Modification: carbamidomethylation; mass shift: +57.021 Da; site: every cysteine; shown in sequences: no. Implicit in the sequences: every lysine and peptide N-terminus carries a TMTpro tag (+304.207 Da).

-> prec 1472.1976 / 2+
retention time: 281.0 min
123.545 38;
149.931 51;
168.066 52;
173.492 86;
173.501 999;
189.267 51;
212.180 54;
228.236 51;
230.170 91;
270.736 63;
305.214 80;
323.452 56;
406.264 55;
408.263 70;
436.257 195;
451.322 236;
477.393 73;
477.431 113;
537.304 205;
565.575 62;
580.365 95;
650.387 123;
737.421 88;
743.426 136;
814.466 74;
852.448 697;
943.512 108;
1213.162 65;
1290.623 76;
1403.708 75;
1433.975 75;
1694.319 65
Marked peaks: 305.214 -> intact tag | 408.263 -> a1 | 436.257 -> b1 | 451.322 -> y1 | 537.304 -> b2 | 580.365 -> y2 | 650.387 -> b3 | 737.421 -> b4 | 743.426 -> y3 | 814.466 -> y4 | 852.448 -> b5 | 943.512 -> y5 | 1290.623 -> y8 | 1403.708 -> y9
Peptide: MTLSDPSEMDELMSEEAYEK
Posterior probability: 0.99
Modifications: only the fixed ones
Molecular formula: C112[13C]14H201N23[15N]4O46S3
Calculated mass: 2942.3732 Da
Bonds covered: 12 of 19
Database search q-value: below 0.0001
Protein's organism: Mus musculus
Observed mass: 2942.381 Da
Residues the ladder does not order: P6-E11, M13-E15

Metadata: The sample was prepared from Mus musculus. Proteolytic enzyme: trypsin. Instrument = Orbitrap Fusion; fragmentation = HCD.